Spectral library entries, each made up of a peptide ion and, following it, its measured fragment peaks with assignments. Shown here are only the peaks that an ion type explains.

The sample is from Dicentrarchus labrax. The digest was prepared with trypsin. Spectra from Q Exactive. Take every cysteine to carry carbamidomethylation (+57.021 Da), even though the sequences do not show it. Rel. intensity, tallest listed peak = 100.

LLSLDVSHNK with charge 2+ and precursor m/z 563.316
899.457	20 <y8>,
812.433	4 <y7>,
699.340	15 <y6>,
584.314	11 <y5>,
485.247	10 <y4>,
398.215	6 <y3>,
314.206	5 <b3>,
296.197	5 <b3-H2O>,
261.155	9 <y2>,
227.175	21 <b2>,
225.098	8 <int. SH>,
201.123	5 <int. LS>,
199.181	56 <a2>,
173.128	11 <int. LS-CO>,
147.113	7 <y1>,
130.086	7 <y1-NH3>,
129.102	16 <y1-H2O>,
110.072	18 <imm H>,
86.097	100 <imm L/I>,
84.081	11 <imm K-NH3>
Assignment confidence: near certain, 99%

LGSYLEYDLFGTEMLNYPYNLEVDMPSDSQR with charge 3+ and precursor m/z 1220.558
1927.855	5 <y16>,
1813.811	5 <y15>,
1650.741	58 <y14>,
1633.722	6 <y14-NH3>,
1632.736	5 <y14-H2O>,
1553.693	8 <y13>,
1488.688	5 <b13>,
1470.675	5 <b13-H2O>,
1390.624	13 <y12>,
1341.637	4 <b12-H2O>,
1276.582	16 <y11>,
1201.578	7 <b10>,
1183.568	5 <b10-H2O>,
1163.499	42 <y10>,
1145.491	5 <y10-H2O>,
1054.507	7 <b9>,
1034.456	33 <y9>,
941.422	11 <b8>,
935.387	50 <y8>,
923.413	6 <b8-H2O>,
820.360	65 <y7>,
716.359	4 <int. PYNLEV>,
689.320	100 <y6>,
672.292	6 <y6-NH3>,
671.311	3 <y6-H2O>,
663.339	6 <b6>,
645.328	6 <b6-H2O>,
617.292	10 <int. PYNLE>,
592.269	3 <y5>,
534.293	5 <b5>,
506.298	6 <a5>,
488.250	11 <int. LNYP>,
475.219	4 <int. TEML>,
421.208	8 <b4>,
406.197	3 <int. YLE>,
403.197	4 <b4-H2O>,
393.212	6 <a4>,
390.209	32 <y3>,
375.166	27 <int. NYP>,
357.176	3 <int. NLE>,
308.124	4 <int. GSY>,
290.113	3 <int. GSY-H2O>,
278.113	4 <int. NY>,
277.154	3 <int. YL>,
261.123	13 <int. YP>,
258.145	5 <b3>
Assignment confidence: near certain, 99%

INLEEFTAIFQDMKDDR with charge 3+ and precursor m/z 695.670
1615.736	5 <y13>,
1487.706	7 <y12 13C>,
1486.703	7 <y12>,
1339.634	24 <y11>,
1238.586	31 <y10>,
1167.548	38 <y9>,
1054.463	100 <y8>,
1037.440	7 <y8-NH3>,
929.438	5 <y15++>,
907.394	29 <y7>,
890.370	10 <y7-NH3>,
889.384	5 <y7-H2O>,
872.897	7 <y14++>,
808.373	8 <y13++>,
779.335	28 <y6>,
743.854	8 <y12++>,
670.320	8 <y11++>,
664.308	29 <y5>,
619.797	7 <y10++>,
584.277	6 <y9++>,
533.269	9 <y4>,
527.736	10 <y8++>,
486.221	5 <int. NLEE>,
449.202	5 <int. EFTA>,
406.158	5 <int. EEF>,
405.173	13 <y3>,
391.161	5 <int. FQD>,
388.150	5 <y3-NH3>,
378.166	6 <int. EFT>,
372.177	11 <int. LEE>,
360.156	14 <int. EFT-H2O>,
357.177	8 <int. NLE>,
341.219	11 <b3>,
320.161	6 <int. FTA>,
302.150	14 <int. FTA-H2O>,
290.146	62 <y2>,
277.118	4 <int. EF>,
259.108	5 <int. EF-H2O>,
259.093	15 <int. EE>,
249.124	13 <int. FT>,
243.134	21 <int. LE>,
231.113	15 <int. FT-H2O>,
231.098	6 <int. EE-CO>,
228.135	95 <b2>,
215.139	17 <int. LE-CO>,
211.108	27 <b2-NH3>,
200.140	32 <a2>,
175.119	33 <y1>,
173.092	7 <int. TA>
Assignment confidence: near certain, 99%